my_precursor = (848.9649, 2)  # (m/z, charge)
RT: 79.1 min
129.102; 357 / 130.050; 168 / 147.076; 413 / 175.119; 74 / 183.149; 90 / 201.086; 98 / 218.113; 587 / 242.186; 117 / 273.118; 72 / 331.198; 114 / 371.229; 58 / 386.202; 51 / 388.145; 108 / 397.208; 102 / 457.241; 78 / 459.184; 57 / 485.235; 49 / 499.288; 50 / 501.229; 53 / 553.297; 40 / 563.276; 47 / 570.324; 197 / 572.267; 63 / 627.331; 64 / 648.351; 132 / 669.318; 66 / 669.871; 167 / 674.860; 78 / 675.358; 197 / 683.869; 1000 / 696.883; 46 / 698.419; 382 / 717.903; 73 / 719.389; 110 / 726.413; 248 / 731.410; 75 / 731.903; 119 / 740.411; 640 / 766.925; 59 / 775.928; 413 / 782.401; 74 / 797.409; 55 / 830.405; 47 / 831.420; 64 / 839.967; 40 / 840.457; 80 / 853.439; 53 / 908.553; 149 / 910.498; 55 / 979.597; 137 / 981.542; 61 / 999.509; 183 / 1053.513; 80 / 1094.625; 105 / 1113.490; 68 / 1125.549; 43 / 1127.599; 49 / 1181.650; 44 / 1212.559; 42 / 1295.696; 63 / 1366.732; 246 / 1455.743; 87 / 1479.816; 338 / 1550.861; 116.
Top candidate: IKEQAKPIADSNAIAQ
ID confidence: confident
Chemical formula: C73H125N21O25; Calculated monoisotopic mass: 1695.9155 Da; Precursor mass error: -0.2 ppm; Backbone bonds with an ion: 13 of 15; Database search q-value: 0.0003; Observed mass: 1695.915 Da; Residues the ladder does not order: I1-K2, P7-I8
Explained peaks: b13 2+ at 683.87; b14 2+ at 740.41; y2 at 218.11; y1 at 147.08; b15 2+ at 775.93; b6 at 698.42; b14 at 1479.82; b13 at 1366.73; b13-NH3 2+ at 675.36; b5 at 570.32; y10 at 999.51; y1-NH3 at 130.05; b8 at 908.55; b9 at 979.60; b12 2+ at 648.35; b14-NH3 2+ at 731.90; b2 at 242.19; b15 at 1550.86; y3 at 331.20; internal-ADSN at 388.15; b10 at 1094.63; internal-PIAD at 397.21; y2-NH3 at 201.09; y14 at 1455.74; precursor-NH3 2+ at 840.46; b13-H2O 2+ at 674.86; internal-KEQA at 457.24; b14-H2O 2+ at 731.41; internal-SNA at 273.12; b12 at 1295.70; b15-H2O 2+ at 766.93; b3 at 371.23; internal-KEQ at 386.20; b4 at 499.29; y11 at 1127.60; b11 at 1181.65; precursor-H2O 2+ at 839.97; b5-NH3 at 553.30

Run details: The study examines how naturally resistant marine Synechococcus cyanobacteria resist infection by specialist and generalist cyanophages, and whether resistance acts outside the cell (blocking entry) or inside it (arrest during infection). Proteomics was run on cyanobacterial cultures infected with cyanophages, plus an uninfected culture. Recorded for this sample: organism: Synechococcus; treatment: cyanophage infection. The proteins underwent trypsin digestion. The spectra come from Q Exactive, and fragmentation was by HCD.